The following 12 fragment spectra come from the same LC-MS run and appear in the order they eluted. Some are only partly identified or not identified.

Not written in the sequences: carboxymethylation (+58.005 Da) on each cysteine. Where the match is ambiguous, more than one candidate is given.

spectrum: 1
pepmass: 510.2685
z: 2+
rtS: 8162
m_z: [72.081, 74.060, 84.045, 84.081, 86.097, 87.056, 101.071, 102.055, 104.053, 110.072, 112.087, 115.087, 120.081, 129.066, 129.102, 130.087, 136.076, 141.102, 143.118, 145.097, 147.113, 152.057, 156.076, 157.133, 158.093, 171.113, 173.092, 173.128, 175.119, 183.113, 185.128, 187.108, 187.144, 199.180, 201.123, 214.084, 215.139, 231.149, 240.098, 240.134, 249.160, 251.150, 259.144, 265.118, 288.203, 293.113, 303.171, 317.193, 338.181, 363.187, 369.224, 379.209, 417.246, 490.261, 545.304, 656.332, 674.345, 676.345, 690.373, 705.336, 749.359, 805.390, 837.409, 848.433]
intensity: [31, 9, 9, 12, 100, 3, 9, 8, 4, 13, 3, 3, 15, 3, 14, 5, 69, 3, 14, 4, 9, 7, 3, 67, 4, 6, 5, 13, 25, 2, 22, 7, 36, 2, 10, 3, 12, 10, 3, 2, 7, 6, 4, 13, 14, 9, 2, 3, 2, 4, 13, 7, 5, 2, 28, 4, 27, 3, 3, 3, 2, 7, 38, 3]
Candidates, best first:
* TLEEALSEK - 35%
Ions assigned: a1 74.060, Imm-E-18 84.045, Imm-K-17 84.081, Imm-L/I 86.097, Imm-E 102.055, y1-18 129.102, y1-17 130.087, y1 147.113, a2 187.144, b2 215.139, y3 363.187, y6 676.345, y7 805.390

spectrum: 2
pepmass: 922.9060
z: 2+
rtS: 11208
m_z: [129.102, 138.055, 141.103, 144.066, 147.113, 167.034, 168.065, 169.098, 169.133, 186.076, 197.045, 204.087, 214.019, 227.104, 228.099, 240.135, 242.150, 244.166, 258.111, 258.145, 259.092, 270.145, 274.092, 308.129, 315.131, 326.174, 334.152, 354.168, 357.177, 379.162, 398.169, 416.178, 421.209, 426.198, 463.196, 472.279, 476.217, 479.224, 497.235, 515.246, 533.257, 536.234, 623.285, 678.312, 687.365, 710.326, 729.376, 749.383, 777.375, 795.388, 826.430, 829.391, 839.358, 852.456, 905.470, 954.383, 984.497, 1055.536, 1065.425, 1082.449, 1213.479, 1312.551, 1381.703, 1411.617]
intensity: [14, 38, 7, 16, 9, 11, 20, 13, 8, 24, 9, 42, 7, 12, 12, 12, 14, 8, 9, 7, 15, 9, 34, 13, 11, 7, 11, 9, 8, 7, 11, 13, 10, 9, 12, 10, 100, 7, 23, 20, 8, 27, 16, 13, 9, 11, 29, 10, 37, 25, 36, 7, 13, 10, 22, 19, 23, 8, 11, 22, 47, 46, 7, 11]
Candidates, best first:
* ASSSTVVMQDESFPACK - 99%
Ions assigned: y1-18 129.102, y1 147.113, b3-18 228.099, y2 308.129, b4-18 315.131, y3 379.162, b5-18 416.178, y4 476.217, b6-18 515.246, b6 533.257, y5 623.285, y6 710.326, y7 839.358, y8 954.383, y9-17 1065.425, y9 1082.449, y10 1213.479, y11 1312.551, y12 1411.617

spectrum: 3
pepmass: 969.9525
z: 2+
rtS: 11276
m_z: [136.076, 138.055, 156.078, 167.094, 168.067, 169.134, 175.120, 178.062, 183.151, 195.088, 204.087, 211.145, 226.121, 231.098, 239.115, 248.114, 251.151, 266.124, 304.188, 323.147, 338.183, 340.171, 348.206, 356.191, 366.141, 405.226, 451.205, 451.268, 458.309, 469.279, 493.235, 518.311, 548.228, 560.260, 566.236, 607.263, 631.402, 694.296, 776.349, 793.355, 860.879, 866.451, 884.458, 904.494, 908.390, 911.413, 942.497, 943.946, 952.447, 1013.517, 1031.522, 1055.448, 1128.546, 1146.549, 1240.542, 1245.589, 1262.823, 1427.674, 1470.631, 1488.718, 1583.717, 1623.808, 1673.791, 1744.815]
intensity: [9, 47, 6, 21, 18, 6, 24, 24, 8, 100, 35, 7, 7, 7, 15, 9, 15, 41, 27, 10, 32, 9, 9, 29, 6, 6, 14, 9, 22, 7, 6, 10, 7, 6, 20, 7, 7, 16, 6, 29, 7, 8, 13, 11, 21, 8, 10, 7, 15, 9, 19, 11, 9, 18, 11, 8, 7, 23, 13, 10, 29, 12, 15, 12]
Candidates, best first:
* GHAGQDQVDFGQTELHTV - 99%
Ions assigned: a2 167.094, b2 195.088, int TE 231.098, int HT 239.115, b3-18 248.114, int LH 251.151, b3 266.124, b4 323.147, y3-18 338.183, y3 356.191, b5 451.205, y4-18 451.268, y4 469.279, b6-18 548.228, b6 566.236, b7 694.296, b8 793.355, b16^2 860.879, y8-18 866.451, y8 884.458, b9 908.390, b17^2 911.413, y9-18 1013.517, y9 1031.522, b10 1055.448, y10-18 1128.546, y10 1146.549, b12 1240.542, y11 1245.589, b14 1470.631, y13 1488.718, b15 1583.717, y15 1673.791, y16 1744.815

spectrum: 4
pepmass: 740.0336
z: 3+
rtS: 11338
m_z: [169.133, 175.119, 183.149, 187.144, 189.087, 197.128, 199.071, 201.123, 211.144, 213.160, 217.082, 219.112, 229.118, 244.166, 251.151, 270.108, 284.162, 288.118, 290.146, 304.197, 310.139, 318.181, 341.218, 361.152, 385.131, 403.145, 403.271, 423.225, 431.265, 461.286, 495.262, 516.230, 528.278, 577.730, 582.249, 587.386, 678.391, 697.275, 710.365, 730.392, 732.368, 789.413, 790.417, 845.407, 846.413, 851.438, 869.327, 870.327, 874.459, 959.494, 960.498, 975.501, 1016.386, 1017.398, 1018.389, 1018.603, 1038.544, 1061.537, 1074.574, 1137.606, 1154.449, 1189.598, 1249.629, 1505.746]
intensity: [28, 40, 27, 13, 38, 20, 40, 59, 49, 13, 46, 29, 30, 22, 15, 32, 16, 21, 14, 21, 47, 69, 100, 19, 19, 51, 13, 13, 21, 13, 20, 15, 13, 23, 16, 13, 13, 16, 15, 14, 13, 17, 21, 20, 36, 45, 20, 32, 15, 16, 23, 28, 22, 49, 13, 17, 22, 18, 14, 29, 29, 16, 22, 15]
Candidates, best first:
* DTADLPVSTQDVTGDDKQALK as its M+1 isotope - 99%
Ions assigned: a2 189.087, b2-18 199.071, b2 217.082, b3-18 270.108, int PVS 284.162, b3 288.118, b4-18 385.131, b4 403.145, b5 516.230, y5 587.386, y16^2 851.438, y8 874.459, y9 975.501, y10 1074.574, y11 1189.598, y14 1505.746

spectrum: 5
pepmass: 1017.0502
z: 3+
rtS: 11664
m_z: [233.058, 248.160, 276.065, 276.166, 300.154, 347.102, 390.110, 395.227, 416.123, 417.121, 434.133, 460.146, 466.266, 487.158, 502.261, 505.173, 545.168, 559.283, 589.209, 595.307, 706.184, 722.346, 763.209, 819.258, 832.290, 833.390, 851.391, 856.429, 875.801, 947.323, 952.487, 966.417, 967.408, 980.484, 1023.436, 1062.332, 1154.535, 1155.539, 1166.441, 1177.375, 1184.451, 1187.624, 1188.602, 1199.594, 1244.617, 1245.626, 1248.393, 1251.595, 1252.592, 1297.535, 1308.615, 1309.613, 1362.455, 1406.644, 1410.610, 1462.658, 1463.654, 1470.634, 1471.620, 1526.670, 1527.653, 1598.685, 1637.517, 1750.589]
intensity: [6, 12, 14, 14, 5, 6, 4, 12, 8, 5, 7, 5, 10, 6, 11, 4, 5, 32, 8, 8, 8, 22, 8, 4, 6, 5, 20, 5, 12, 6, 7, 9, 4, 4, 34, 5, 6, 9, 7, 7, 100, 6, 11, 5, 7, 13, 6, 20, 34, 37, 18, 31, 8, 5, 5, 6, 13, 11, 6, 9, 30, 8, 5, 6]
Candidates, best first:
* DKDDDGGEDDDANCNLICGDEYGPETR as its M+2 isotope - 99%
Ions assigned: int NC 276.065, y2 276.166, int ANC 347.102, int NCN 390.110, y4 502.261, y5 559.283, b5 589.209, y6 722.346, b15^2 819.258, b8 832.290, y7 851.391, b16^2 875.801, b9 947.323, y8 966.417, y9 1023.436, y10-18 1166.441, b11 1177.375, y10 1184.451, y11 1297.535, b13 1362.455, y12 1410.610, b15 1637.517, b16 1750.589

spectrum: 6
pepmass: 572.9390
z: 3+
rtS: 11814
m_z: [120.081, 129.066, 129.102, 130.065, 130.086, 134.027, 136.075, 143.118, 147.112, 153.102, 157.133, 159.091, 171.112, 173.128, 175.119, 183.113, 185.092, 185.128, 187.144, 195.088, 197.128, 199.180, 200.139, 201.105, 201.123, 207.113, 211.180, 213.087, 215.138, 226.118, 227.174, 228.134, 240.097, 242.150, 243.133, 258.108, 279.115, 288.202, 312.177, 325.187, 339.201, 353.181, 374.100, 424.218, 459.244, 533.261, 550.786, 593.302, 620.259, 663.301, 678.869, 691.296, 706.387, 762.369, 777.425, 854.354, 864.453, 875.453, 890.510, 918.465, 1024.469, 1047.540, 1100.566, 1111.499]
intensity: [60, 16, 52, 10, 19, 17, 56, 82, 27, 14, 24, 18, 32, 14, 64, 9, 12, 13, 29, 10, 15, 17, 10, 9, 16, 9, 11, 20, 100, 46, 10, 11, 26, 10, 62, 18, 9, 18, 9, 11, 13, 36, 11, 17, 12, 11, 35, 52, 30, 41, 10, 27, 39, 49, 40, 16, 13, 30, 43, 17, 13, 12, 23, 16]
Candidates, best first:
* LECPDPQIVGHYMR as its M+1 isotope - 90%
Ions assigned: Imm-Y 136.075, y1 175.119, a2 215.138, b2 243.133, int PQI 339.201, int CPD 374.100, y9^2 550.786, y5 663.301, y6 762.369, y7 875.453, y9 1100.566

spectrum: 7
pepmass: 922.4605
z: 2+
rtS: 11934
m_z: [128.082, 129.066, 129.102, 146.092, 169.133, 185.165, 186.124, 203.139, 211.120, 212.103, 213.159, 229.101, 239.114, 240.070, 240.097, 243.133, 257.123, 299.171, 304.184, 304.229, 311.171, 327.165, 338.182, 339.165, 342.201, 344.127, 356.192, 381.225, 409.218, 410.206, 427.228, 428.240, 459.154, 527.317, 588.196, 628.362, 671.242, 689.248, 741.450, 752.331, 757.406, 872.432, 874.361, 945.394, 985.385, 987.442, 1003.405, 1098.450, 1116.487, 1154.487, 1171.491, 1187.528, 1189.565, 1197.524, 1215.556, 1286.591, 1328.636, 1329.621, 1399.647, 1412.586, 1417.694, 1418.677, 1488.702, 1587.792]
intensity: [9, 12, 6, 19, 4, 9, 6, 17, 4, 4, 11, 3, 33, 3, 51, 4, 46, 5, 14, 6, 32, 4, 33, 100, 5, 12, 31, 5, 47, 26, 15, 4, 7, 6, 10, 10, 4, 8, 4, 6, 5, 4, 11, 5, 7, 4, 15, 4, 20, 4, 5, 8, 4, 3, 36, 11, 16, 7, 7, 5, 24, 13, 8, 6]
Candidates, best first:
* QQVAPMDDETGKELVLA - 85%
Ions assigned: int LV-28 185.165, int GK 186.124, y2 203.139, int LV 213.159, int PM 229.101, b2-18 239.114, b2-17 240.097, int EL 243.133, b2 257.123, int QVA 299.171, b3-18 338.182, b3-17 339.165, int ELV 342.201, int PMD 344.127, b3 356.192, b4-18 409.218, b4-17 410.206, b4 427.228, int PMDD 459.154, int PMDDE 588.196, int PMDDET 689.248, b7-18 752.331, b10-17 1098.450, b11-18 1154.487, b13-17 1412.586, y13 1417.694, y14 1488.702, y15 1587.792

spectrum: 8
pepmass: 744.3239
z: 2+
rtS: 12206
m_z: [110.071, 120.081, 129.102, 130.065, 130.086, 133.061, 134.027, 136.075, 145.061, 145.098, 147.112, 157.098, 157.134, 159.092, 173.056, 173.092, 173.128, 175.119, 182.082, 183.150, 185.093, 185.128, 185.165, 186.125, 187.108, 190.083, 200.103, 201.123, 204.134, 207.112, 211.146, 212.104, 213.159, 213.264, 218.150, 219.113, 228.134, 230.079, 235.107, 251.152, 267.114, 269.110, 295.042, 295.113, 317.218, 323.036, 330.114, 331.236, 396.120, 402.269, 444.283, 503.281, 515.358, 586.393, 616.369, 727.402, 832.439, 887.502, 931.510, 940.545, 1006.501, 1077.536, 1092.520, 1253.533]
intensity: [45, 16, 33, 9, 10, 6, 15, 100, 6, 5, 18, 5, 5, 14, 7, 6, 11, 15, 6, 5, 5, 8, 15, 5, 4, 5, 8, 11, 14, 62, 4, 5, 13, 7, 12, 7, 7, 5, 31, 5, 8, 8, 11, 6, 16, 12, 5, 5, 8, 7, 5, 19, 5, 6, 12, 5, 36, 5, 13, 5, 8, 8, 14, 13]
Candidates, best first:
* AYCCVSELGELGK - 99%
Ions assigned: y1-18 129.102, y1-17 130.086, Imm-Y 136.075, y1 147.112, y2-18 186.125, y2-17 187.108, y2 204.134, a2 207.112, b2 235.107, int CC-28 295.042, y3 317.218, int CC 323.036, b3 396.120, y5 503.281, y6 616.369, y7-18 727.402, y8 832.439, y9 931.510, y10 1092.520, y11 1253.533

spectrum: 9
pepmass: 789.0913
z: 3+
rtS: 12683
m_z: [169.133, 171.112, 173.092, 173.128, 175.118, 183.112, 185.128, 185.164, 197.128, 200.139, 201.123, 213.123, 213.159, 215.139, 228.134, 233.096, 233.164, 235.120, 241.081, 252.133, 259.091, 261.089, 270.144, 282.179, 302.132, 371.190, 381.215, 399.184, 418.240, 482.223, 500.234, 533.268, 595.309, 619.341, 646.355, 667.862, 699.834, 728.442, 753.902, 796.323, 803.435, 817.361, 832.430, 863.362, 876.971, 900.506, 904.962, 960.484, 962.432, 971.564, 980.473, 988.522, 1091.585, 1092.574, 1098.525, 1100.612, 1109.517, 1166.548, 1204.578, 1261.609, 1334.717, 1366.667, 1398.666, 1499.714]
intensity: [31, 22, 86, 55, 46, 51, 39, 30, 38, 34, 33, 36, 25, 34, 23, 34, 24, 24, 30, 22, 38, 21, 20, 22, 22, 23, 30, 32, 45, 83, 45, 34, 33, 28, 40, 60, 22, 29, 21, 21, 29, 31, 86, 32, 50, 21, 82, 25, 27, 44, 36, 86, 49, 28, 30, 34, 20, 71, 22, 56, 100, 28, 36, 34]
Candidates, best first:
* TLIHGNVCAKNILLIREEDR - 25%
* HARN(deam)LHKTAVHNGAGGALFVHR as its M+1 isotope - 10%
Ions assigned (first sequence): y1 175.118, b2-18 197.128, b2 215.139, b16-18^2 900.506

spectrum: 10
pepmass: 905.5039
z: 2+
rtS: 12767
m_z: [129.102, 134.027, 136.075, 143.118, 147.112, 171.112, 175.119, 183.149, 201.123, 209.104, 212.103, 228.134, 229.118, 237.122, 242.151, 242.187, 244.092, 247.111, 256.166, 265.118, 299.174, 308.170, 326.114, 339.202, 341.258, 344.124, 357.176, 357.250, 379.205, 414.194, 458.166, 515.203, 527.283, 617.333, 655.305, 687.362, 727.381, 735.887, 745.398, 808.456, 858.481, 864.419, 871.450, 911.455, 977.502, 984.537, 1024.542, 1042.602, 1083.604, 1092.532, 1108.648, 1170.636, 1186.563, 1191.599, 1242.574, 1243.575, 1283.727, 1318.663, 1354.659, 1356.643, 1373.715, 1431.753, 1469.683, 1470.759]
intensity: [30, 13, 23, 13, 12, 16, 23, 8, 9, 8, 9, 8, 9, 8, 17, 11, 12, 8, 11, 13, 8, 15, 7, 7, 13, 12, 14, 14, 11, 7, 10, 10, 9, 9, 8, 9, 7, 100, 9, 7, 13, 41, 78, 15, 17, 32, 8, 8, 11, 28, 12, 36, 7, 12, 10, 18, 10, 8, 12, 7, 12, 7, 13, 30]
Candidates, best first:
* GIIDQLSVIPSSNEPLK - 99%
Ions assigned: y1-18 129.102, a2 143.118, y1 147.112, b2 171.112, y2-18 242.187, int IDQ 357.176, y3 357.250, b5 527.283, y6 687.362, b8-18 808.456, y8 871.450, y9 984.537, y10 1083.604, y11 1170.636, y12 1283.727

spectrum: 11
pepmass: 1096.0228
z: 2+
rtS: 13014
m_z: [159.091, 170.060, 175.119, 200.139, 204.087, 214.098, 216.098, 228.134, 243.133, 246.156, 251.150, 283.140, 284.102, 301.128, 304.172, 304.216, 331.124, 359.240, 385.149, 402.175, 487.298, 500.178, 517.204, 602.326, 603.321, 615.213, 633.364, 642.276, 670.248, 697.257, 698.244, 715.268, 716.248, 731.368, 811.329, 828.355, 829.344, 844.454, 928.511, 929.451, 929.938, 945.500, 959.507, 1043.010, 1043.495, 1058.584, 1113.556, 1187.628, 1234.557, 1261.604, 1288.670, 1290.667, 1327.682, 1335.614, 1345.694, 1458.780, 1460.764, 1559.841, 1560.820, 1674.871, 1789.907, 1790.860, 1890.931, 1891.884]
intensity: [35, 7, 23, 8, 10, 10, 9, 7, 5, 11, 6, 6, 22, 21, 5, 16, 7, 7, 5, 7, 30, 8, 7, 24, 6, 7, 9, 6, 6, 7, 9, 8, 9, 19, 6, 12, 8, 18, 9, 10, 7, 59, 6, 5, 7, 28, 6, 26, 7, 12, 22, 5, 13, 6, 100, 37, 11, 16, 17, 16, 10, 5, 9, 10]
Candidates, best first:
* WNTDN(deam)TLGTEITLEDQLAR - 98%
Ions assigned: Imm-W 159.091, y1 175.119, int NT 216.098, int EI 243.133, y2 246.156, b2-17 284.102, b2 301.128, int NTD 331.124, y3 359.240, b3-17 385.149, b3 402.175, y4 487.298, b4-17 500.178, b4 517.204, y5 602.326, b6-18 715.268, b6-17 716.248, y6 731.368, b7-18 828.355, b7-17 829.344, y7 844.454, y8 945.500, y9 1058.584, y10 1187.628, y11 1288.670, y12-18 1327.682, y12 1345.694, y13 1458.780, y14 1559.841, y17 1890.931

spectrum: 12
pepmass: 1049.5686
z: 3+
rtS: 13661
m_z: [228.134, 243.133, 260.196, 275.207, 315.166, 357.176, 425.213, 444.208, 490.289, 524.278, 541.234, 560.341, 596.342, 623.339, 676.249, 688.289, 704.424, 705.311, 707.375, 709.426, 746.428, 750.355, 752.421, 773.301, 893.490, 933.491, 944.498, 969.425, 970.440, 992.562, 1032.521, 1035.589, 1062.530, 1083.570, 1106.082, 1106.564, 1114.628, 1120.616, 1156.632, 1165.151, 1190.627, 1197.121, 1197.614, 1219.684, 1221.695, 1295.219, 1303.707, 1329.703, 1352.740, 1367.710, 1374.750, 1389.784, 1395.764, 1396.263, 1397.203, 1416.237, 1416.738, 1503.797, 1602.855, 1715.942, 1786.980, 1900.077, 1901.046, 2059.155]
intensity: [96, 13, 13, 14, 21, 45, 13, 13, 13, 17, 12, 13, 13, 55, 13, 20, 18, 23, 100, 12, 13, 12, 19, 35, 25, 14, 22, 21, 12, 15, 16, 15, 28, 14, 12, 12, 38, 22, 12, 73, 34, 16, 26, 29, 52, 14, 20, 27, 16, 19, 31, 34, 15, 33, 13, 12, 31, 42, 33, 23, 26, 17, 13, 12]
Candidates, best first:
* NLESNFITGTGILALVEALKENDTLTEIK - 99%
Ions assigned: b2 228.134, int LE 243.133, y2 260.196, b3 357.176, b4 444.208, y4 490.289, b5-17 541.234, b6-17 688.289, y6 704.424, b6 705.311, y8 933.491, y19^2 1035.589, y9 1062.530, y21^2 1114.628, y22-17^2 1156.632, y22^2 1165.151, y10 1190.627, y23^2 1221.695, y24^2 1295.219, y11 1303.707, y12 1374.750, y26^2 1395.764, y26^2 iso1 1396.263, y13 1503.797, y14 1602.855, y15 1715.942, y16 1786.980, y17 1900.077

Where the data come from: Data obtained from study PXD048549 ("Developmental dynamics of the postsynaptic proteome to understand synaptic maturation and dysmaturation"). The study covers Callithrix jacchus and Mus musculus. Postsynaptic density purified by differential and sucrose gradient centrifugation; reduction, carboxymethylation, desalting, trypsin digestion; nano-LC C18 250 min gradient on Q Exactive HF-X, positive mode, top-10 data-dependent acquisition, label-free quantification. The sample: health: normal; time: adult; extract: postsynaptic density fraction. Peptides were generated by digestion with trypsin. The instrument was Q Exactive HF-X, and the fragmentation method was HCD.